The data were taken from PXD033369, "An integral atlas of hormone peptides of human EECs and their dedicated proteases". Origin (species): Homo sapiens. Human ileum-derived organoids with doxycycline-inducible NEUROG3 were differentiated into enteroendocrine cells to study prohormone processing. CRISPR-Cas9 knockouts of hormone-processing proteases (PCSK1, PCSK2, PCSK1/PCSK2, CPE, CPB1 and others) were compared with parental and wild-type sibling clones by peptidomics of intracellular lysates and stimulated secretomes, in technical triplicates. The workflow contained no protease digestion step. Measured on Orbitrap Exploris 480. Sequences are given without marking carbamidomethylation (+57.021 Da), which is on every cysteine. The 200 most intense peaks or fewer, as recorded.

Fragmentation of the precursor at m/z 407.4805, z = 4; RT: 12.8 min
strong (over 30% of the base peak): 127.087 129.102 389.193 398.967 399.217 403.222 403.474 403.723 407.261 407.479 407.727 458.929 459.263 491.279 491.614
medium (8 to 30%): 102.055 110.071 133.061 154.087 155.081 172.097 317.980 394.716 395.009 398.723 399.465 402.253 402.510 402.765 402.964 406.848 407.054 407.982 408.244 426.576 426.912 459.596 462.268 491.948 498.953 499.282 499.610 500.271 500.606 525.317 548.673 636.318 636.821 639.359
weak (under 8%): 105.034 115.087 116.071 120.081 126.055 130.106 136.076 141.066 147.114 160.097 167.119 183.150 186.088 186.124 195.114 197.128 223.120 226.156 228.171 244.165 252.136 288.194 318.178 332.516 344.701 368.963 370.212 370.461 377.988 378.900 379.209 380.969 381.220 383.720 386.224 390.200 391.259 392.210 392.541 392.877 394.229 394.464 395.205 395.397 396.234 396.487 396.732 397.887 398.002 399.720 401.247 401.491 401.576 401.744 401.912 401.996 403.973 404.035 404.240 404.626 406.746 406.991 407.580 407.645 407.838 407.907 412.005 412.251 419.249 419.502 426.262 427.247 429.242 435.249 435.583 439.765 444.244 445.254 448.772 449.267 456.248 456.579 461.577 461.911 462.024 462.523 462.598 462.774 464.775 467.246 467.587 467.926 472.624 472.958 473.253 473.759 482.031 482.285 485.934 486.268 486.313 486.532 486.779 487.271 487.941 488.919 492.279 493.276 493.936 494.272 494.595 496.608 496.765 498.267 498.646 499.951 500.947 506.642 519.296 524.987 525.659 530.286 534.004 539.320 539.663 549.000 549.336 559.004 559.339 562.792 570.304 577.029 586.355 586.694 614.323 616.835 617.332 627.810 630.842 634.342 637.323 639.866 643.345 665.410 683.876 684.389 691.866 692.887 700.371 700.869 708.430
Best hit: KVKFEERYKTGKN (prob. 0.95)
Modifications: none
Precursor mass error: +2.4 ppm
Bonds covered: 9 of 12
Protein match: Large ribosomal subunit protein eL27 (RPL27, P61353)
Residues: 115-127
Neutral mass: 1625.893 Da
Assignments: imm E 102.055, imm F 120.081, y1 133.061, imm Y 136.076, b2 228.171, y3 318.178, y8³⁺ 332.516, b6²⁺ 381.220, parent-NH3⁴⁺ 403.222, parent-NH3⁴⁺ isotope 403.474, parent-NH3⁴⁺ 2nd isotope 403.723, parent-NH3⁴⁺ 3rd isotope 403.973, parent⁴⁺ 407.479, parent⁴⁺ isotope 407.727, b11³⁺ 456.248, b11³⁺ isotope 456.579, y11³⁺ 467.246, b4-NH3 486.313, y8²⁺ 498.267, b12³⁺ 498.953, y12³⁺ 500.271, y12³⁺ isotope 500.606, y5-NH3 530.286, y9²⁺ 562.792, y10-NH3²⁺ 627.810, y10²⁺ 636.318, y10²⁺ isotope 636.821, y10²⁺ 2nd isotope 637.323, b11²⁺ 683.876, y11-NH3²⁺ 691.866, y11²⁺ 700.371, y11²⁺ isotope 700.869